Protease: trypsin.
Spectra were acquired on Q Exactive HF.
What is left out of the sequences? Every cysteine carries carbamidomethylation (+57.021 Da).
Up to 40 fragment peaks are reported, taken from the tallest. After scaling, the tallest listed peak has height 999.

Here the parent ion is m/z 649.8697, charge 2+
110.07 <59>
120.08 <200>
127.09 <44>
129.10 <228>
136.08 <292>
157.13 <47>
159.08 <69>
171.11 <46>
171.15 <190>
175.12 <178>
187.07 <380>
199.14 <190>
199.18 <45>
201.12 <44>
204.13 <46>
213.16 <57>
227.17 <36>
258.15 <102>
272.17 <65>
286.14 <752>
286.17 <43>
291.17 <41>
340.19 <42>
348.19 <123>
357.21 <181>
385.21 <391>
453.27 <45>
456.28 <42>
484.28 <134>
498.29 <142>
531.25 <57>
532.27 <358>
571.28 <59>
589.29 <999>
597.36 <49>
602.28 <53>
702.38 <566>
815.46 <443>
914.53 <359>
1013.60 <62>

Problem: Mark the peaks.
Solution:
* 129.10 = y1-H2O
* 159.08 = a2
* 171.11 = int. IG
* 171.15 = int. VV-CO
* 187.07 = b2
* 199.14 = int. VV
* 199.18 = int. LI-CO
* 204.13 = y2
* 213.16 = int. VL
* 227.17 = int. LI
* 258.15 = a3
* 286.14 = b3
* 291.17 = y3
* 348.19 = y4
* 357.21 = a4
* 385.21 = b4
* 456.28 = a5
* 484.28 = b5
* 498.29 = y11-H2O++
* 532.27 = y6
* 571.28 = y7-H2O
* 589.29 = y7
* 597.36 = b6
* 702.38 = y8
* 815.46 = y9
* 914.53 = y10
* 1013.60 = y11

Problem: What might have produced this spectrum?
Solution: GEVVVLIGPSGSGK (prob. 99%)

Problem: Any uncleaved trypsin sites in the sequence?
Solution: It has none.

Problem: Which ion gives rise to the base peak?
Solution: m/z 589.29 is identified as y7, representing the last 7 residues (GPSGSGK), charge 1+.

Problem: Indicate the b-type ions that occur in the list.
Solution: b2, b3, b4, b5 and b6.

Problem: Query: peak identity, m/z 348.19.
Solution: m/z 348.19 is labelled y4, which refers to the last 4 residues (GSGK), charge 1+.